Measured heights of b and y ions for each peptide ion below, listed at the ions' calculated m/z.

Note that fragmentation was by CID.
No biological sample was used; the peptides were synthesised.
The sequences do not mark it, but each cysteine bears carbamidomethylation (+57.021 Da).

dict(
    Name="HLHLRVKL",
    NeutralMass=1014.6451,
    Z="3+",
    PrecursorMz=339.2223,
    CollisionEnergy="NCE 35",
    mz=np.array([132.102,194.608,251.150,258.187,260.197,314.729,329.201,359.265,378.735,383.258,388.209,439.800,442.783,515.366,628.450]),
    ab=np.array([15,3,39,1,25,6,27,1,6,38,21,41,100,6,4]),
    annotation=["y1","b3++","b2","y4++","y2","y5++","b5++","y3","b6++","y6++","b3","y7++","b7++","y4","y5"]
)

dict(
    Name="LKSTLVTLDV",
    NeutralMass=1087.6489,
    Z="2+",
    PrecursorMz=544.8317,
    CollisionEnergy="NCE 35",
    mz=np.array([233.113,242.186,329.218,346.197,428.779,430.266,447.245,486.292,642.419,659.397,743.466,847.477,856.550,971.577,975.572]),
    ab=np.array([27,5,2,8,13,7,50,53,100,4,18,8,36,18,1]),
    annotation=["y2","b2","b3","y3","b8++","b4","y4","b9++","b6","y6","b7","y8","b8","b9","y9"]
)

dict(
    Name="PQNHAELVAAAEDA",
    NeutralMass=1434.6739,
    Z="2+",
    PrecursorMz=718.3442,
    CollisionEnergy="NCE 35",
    mz=np.array([334.124,395.696,405.162,445.230,476.199,477.220,480.749,516.267,547.236,548.258,551.786,616.307,646.304,673.820,677.300,759.388,790.384,888.431,889.453,959.468,960.490,1031.527,1102.564,1231.607]),
    ab=np.array([8,4,13,8,15,7,28,35,29,15,20,91,12,60,20,7,25,4,100,1,55,52,33,4]),
    annotation=["y3","b7++","y4","b8++","y5","b4","b9++","b10++","y6","b5","b11++","b12++","y7","b13++","b6","y8","b7","y9","b8","y10","b9","b10","b11","b12"]
)

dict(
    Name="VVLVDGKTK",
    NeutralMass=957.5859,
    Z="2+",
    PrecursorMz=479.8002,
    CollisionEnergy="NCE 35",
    mz=np.array([199.144,248.160,312.228,380.732,406.747,411.297,430.266,433.277,526.324,548.304,647.372,711.440,760.456,812.488,859.525]),
    ab=np.array([29,2,18,50,5,5,22,10,4,30,40,2,100,7,2]),
    annotation=["b2","y2","b3","y7++","b8++","b4","y8++","y4","b5","y5","y6","b7","y7","b8","y8"]
)

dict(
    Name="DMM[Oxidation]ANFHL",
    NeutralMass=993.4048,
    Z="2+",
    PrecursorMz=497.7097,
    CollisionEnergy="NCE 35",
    mz=np.array([247.075,269.161,374.676,394.110,416.229,432.162,440.196,465.147,530.272,579.190,601.309,726.259,748.345,863.317,879.385]),
    ab=np.array([15,11,45,27,20,24,33,21,35,6,94,6,100,9,2]),
    annotation=["b2","y2","y6++","b3","y3","b7++","y7++","b4","y4","b5","y5","b6","y6","b7","y7"]
)

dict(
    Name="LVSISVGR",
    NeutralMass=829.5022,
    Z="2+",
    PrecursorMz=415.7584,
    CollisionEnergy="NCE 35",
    mz=np.array([175.119,213.160,232.140,300.192,309.682,331.209,500.308,531.325,618.357,717.425]),
    ab=np.array([2,33,2,6,1,5,2,5,100,1]),
    annotation=["y1","b2","y2","b3","y6++","y3","b5","y5","y6","y7"]
)

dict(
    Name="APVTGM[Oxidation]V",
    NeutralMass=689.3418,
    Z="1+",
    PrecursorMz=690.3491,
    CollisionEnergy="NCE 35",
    mz=np.array([265.122,268.166,322.143,369.213,423.191,426.235,522.259,573.270,619.312]),
    ab=np.array([11,10,6,23,48,52,12,100,19]),
    annotation=["y2","b3","y3","b4","y4","b5","y5","b6","y6"]
)

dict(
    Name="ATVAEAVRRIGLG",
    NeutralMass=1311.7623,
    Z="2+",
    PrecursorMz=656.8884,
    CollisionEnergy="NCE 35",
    mz=np.array([189.123,246.145,272.160,336.219,343.198,359.229,385.753,399.727,421.272,472.240,477.778,485.793,515.330,521.312,534.320,543.277,562.830,570.846,619.372,621.370,642.346,671.431,770.500,798.447,841.537,954.548,970.579,1041.616,1124.653,1140.685]),
    ab=np.array([1,3,18,2,9,3,3,2,100,5,40,8,47,13,6,11,29,21,44,12,6,4,6,20,8,20,4,5,9,1]),
    annotation=["y2","y3","b3","y6++","b4","y4","y7++","b8++","y8++","b5","b9++","y9++","y5","y10++","b10++","b6","b11++","y11++","b12++","y12++","b7","y6","y7","b8","y8","b9","y9","y10","b11","y11"]
)

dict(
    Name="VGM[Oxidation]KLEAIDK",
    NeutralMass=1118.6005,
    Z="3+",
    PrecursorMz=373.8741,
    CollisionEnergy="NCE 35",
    mz=np.array([147.113,157.097,223.634,262.140,273.159,337.681,344.697,408.745,429.741,432.228,446.261,482.263,487.255,510.773,575.304,674.354,688.388,745.391]),
    ab=np.array([4,4,1,4,2,5,2,3,2,1,10,30,11,100,5,1,1,2]),
    annotation=["y1","b2","y4++","y2","b5++","b6++","y6++","y7++","b8++","b4","y4","y8++","b9++","y9++","y5","b6","y6","b7"]
)